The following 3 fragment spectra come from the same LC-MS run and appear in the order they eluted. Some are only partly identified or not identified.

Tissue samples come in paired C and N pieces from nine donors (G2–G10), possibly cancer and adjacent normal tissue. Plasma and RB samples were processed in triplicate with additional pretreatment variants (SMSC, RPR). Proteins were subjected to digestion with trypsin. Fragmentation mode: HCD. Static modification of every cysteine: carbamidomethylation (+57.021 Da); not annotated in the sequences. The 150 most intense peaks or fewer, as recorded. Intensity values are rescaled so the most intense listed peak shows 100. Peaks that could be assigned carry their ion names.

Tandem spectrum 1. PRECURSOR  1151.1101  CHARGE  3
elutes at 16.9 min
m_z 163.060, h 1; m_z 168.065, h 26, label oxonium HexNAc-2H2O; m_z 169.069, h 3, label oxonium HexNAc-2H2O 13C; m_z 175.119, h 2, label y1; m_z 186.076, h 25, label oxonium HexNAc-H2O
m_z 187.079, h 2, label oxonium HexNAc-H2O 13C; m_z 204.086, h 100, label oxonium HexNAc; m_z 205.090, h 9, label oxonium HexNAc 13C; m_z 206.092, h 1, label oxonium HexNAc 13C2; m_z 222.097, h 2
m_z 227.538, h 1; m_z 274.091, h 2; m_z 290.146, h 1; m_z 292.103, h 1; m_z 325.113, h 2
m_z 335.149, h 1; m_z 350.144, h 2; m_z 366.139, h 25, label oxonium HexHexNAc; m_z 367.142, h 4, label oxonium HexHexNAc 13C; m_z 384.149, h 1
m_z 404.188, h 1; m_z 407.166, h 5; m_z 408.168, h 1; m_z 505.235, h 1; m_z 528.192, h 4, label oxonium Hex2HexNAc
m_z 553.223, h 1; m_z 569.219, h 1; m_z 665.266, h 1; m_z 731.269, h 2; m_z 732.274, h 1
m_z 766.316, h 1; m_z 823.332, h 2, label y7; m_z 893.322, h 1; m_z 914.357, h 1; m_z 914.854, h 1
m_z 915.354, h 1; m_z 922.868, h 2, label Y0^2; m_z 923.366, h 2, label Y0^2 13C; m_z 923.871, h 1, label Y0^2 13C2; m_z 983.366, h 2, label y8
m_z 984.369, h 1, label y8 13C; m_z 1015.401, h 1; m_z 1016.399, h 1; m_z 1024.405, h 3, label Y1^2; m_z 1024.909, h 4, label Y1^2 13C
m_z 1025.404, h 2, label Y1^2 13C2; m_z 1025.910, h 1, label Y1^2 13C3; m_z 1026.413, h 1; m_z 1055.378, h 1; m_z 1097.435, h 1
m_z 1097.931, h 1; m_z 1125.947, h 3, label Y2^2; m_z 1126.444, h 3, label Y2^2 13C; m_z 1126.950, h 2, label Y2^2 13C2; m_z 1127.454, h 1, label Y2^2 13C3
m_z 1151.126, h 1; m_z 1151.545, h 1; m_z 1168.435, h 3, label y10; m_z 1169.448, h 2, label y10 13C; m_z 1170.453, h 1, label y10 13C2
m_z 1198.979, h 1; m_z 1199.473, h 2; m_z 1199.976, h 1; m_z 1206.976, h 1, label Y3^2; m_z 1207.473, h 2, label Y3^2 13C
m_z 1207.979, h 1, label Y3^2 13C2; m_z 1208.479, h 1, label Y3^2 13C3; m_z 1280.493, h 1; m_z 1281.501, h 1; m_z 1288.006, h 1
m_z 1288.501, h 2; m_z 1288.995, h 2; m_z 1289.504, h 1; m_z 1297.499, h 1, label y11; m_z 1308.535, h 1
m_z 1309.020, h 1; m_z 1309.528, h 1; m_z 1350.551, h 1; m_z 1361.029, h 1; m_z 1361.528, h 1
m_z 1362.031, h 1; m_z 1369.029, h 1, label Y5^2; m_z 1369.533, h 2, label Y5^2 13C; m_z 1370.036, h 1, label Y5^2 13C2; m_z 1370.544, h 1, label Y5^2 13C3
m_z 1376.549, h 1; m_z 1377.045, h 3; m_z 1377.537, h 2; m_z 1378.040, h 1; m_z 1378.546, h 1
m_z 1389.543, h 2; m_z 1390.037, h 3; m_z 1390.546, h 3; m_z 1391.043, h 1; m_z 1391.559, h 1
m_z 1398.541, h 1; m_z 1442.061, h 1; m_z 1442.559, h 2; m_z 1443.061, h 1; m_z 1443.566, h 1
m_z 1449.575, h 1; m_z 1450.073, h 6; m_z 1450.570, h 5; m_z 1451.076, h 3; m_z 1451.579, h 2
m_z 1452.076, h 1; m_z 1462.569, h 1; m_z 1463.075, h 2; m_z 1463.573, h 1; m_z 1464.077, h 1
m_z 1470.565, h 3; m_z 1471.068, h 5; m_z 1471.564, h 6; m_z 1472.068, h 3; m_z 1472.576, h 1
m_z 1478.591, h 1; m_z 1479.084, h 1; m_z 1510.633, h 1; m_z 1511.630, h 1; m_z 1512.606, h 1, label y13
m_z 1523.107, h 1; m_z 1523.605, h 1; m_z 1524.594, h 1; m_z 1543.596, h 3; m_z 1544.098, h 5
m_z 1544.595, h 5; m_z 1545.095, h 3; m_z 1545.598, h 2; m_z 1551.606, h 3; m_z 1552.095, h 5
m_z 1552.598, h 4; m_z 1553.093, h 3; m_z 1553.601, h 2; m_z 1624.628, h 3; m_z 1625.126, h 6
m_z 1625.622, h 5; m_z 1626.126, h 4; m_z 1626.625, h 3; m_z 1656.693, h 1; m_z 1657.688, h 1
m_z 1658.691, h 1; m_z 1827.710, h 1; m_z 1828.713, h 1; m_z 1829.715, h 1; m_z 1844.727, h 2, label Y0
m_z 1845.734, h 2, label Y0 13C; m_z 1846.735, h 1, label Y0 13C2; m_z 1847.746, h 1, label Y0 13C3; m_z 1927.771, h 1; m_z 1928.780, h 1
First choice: FANNTEGQCGTCTNDR, glycosylated (about 1607 Da of glycan, composition uncertain) (fairly high)

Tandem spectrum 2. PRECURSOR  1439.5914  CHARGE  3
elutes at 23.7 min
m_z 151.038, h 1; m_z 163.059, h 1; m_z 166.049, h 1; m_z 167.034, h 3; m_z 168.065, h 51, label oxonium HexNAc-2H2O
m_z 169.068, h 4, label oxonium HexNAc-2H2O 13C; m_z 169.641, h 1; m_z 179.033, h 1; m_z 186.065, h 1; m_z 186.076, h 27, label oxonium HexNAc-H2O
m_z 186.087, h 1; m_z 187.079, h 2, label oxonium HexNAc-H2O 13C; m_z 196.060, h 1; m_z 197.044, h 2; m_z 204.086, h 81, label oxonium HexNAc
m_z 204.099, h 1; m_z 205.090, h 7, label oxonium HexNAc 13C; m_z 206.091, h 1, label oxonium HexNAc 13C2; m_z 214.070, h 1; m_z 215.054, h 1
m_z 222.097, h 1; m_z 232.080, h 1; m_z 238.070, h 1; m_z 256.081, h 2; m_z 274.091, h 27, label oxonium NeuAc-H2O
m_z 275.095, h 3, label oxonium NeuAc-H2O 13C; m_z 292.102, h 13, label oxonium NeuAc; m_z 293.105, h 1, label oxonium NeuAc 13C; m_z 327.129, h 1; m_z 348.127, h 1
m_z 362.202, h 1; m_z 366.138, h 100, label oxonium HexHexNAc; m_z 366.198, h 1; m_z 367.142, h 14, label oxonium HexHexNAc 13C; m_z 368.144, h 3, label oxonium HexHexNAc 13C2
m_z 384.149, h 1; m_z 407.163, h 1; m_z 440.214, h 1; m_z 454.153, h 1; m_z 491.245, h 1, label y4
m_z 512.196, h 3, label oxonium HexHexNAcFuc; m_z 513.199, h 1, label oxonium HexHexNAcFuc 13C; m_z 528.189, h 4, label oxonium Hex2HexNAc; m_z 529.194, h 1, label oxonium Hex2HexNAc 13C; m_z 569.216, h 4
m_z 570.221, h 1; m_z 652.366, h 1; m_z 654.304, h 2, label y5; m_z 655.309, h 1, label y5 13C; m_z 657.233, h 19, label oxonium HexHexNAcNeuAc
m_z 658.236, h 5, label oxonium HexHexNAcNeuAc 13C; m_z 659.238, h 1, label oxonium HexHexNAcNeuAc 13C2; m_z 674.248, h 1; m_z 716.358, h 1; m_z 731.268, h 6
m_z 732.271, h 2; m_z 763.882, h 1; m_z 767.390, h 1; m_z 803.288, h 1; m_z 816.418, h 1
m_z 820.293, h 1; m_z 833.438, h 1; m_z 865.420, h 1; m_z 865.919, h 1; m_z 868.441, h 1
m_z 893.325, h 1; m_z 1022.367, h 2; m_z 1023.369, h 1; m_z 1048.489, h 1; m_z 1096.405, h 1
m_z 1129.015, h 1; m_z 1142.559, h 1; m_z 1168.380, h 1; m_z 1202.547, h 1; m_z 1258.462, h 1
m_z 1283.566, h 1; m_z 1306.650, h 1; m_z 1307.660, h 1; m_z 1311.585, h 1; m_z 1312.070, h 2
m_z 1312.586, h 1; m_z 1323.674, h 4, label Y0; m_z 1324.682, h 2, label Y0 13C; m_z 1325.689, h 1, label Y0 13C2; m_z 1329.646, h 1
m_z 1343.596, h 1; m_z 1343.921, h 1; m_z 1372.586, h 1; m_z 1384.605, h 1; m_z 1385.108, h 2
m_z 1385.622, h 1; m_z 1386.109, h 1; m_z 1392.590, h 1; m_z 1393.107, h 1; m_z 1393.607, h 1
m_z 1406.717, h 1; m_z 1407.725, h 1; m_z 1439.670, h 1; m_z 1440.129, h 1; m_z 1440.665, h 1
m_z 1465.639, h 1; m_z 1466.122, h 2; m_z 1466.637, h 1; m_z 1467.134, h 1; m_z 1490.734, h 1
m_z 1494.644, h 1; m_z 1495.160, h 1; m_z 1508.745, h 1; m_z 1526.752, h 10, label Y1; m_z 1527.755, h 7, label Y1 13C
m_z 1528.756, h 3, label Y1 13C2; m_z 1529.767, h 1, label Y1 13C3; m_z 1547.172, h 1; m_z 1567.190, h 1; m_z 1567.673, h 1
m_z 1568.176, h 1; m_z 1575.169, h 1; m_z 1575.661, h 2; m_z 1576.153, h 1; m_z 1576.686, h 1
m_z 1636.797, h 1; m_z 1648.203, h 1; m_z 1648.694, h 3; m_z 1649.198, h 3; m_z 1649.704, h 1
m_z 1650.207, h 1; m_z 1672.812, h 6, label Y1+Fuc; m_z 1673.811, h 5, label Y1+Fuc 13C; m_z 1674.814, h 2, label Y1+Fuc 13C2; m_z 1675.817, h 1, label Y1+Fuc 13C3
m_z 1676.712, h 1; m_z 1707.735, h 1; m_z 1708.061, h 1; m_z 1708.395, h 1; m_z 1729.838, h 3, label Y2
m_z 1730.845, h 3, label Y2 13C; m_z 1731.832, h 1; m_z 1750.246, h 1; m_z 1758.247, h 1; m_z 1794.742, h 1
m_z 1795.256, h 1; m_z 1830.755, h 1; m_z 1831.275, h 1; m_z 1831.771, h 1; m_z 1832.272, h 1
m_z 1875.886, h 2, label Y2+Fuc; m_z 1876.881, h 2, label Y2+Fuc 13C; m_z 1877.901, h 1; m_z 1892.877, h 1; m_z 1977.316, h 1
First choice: IVN(HexNAc7Hex7Fuc1NeuAc1)ETLYENTK (fairly high)
Elemental formula: C173H282N22O103
Precursor mass error: +0.4 ppm
Matched intensity: 80%
Cleavages seen: 2 of 10
Order not shown by the fragments: I1-L6, E8-K11

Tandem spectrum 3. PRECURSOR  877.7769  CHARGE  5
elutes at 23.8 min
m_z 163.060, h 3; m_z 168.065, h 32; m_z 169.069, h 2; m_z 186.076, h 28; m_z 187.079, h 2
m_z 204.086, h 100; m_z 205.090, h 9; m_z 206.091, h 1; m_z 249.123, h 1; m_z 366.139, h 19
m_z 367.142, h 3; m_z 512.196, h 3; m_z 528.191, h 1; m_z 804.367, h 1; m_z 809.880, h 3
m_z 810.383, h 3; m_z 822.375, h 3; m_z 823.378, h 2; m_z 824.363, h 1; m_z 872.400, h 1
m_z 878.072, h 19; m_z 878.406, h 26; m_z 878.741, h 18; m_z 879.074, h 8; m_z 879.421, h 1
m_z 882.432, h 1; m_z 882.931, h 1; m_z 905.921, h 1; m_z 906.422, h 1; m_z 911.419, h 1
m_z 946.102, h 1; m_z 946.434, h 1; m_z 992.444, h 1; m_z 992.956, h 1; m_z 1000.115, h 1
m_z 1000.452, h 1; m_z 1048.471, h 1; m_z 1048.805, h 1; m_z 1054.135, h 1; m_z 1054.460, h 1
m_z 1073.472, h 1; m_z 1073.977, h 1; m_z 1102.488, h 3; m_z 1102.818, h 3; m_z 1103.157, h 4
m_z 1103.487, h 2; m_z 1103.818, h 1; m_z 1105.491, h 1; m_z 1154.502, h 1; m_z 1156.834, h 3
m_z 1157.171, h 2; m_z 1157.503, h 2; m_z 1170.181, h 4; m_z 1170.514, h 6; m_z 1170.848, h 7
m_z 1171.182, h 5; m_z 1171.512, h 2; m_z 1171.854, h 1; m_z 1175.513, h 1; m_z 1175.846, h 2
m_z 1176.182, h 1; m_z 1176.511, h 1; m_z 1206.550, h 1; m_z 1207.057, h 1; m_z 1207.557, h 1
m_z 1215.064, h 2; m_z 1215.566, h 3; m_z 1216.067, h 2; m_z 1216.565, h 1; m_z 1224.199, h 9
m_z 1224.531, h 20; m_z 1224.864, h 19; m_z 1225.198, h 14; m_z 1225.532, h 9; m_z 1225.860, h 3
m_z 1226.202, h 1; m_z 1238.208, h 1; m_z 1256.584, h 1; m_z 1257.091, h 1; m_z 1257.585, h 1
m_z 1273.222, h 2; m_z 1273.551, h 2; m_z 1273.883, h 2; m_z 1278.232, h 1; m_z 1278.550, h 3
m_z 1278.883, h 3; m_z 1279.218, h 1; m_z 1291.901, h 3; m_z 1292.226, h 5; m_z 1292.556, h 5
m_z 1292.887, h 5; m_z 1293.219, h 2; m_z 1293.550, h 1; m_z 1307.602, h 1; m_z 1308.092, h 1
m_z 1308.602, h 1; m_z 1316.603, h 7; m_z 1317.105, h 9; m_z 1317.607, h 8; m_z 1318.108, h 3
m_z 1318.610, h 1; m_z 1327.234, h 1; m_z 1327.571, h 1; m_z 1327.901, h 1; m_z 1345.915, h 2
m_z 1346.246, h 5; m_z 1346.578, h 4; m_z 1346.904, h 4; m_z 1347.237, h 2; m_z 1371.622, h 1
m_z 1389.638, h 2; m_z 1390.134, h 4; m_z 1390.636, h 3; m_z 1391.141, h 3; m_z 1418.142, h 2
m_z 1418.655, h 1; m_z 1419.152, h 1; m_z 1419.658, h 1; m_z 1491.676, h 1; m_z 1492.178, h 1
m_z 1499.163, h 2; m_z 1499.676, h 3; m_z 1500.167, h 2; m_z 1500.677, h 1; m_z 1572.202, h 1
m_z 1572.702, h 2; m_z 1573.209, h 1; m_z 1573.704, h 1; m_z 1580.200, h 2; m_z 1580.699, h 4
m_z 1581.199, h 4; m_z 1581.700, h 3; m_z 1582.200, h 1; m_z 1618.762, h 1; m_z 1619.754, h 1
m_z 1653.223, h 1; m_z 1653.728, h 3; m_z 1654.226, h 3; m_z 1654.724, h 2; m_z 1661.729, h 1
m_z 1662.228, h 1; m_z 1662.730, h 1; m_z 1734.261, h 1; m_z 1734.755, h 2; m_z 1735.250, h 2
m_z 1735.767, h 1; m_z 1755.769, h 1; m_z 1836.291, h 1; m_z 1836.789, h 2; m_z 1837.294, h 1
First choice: unidentified